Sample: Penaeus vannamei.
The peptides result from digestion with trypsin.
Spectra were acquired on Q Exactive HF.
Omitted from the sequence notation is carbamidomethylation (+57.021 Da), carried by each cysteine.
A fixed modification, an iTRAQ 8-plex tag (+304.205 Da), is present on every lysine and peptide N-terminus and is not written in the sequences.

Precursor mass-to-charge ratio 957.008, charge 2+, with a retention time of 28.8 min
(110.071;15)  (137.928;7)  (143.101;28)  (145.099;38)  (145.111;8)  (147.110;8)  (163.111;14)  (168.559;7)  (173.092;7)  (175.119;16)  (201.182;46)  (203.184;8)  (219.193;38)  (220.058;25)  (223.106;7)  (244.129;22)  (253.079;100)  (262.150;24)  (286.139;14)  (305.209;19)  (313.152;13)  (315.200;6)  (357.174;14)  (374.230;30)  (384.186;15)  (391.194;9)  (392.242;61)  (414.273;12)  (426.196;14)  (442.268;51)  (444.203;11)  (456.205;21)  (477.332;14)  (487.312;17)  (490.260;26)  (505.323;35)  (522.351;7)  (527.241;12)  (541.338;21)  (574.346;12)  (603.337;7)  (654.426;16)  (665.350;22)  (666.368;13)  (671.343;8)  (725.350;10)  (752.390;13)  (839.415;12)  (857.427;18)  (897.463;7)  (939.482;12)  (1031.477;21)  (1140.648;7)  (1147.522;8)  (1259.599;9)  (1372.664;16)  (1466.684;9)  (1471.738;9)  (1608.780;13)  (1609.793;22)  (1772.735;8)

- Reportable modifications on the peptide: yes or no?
  No modifications to list.

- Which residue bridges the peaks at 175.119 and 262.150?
  The residue mass of serine (S) is 87.032, which matches the gap of 87.031.

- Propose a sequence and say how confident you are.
  HVLIDNTNPDVESR
Reliability: 0.99

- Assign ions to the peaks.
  [(442.268, "b1"), (490.260, "y4"), (262.150, "y2"), (541.338, "b2"), (1031.477, "y9"), (1372.664, "y12"), (654.426, "b3"), (175.119, "y1"), (110.071, "imm H"), (426.196, "int. NPDV"), (313.152, "int. TNP"), (414.273, "a1"), (1259.599, "y11"), (391.194, "y3"), (1471.738, "y13")]

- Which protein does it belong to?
  Bifunctional polynucleotide phosphatase/kinase (C7M84_015029, A0A3R7LYR5), residues 428 to 441.

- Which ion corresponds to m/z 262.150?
  For m/z 262.150, the assignment is y2: the last 2 residues (SR), charge 1+.

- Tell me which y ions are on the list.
  y1, y2, y3, y4, y9, y11, y12 and y13.

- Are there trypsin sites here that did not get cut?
  There are none.